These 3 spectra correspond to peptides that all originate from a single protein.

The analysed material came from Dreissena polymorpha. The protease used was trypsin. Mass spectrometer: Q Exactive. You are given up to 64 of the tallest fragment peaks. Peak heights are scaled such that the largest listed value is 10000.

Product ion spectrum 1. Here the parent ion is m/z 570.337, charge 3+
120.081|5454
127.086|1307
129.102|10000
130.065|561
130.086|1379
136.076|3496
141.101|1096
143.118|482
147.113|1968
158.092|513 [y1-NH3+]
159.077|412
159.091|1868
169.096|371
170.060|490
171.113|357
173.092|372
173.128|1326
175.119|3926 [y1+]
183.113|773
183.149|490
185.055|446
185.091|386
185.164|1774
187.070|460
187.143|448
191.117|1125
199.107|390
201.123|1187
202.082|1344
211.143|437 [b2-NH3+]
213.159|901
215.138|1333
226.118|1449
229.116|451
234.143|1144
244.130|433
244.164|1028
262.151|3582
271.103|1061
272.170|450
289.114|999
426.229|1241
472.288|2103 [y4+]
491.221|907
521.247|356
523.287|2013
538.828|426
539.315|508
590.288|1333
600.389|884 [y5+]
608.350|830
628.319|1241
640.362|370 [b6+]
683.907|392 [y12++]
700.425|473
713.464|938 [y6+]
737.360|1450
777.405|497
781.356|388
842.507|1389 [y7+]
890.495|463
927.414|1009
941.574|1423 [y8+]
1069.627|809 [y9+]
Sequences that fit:
1. KVDPSLQVEIKPSIR: almost certain

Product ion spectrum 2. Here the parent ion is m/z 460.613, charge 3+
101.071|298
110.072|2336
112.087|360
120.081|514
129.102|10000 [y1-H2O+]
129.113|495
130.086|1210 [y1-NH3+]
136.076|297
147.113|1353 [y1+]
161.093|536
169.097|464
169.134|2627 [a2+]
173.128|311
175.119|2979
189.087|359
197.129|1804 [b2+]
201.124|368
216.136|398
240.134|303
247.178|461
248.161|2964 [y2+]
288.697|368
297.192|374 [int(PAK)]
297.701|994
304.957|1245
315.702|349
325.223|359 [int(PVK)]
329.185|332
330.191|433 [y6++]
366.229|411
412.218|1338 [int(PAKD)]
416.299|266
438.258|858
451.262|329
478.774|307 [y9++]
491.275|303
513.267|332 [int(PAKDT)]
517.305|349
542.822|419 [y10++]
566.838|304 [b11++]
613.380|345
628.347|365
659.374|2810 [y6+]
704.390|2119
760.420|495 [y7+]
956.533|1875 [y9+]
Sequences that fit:
1. VPVKPVTPAKDTK: almost certain

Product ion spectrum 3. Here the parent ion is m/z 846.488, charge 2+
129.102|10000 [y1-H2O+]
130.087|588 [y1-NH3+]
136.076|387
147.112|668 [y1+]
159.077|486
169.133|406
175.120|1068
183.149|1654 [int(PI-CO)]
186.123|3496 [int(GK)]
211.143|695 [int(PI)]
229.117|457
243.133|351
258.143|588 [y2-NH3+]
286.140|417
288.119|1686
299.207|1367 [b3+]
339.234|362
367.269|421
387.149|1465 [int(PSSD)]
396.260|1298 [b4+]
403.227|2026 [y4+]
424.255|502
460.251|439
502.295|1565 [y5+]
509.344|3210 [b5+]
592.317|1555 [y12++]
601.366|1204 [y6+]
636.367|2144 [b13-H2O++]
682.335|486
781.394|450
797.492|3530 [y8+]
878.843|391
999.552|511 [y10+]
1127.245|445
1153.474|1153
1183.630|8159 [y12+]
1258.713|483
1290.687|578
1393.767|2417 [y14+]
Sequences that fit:
1. LGKPIPSSDPVVVGAQK: almost certain

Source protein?
DZF domain-containing protein (DPMN_110979, A0A9D4QNK2).

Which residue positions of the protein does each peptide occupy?
LGKPIPSSDPVVVGAQK (308-324), KVDPSLQVEIKPSIR (466-480), VPVKPVTPAKDTK (612-624).

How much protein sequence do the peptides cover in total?
5% (45 of 949 residues).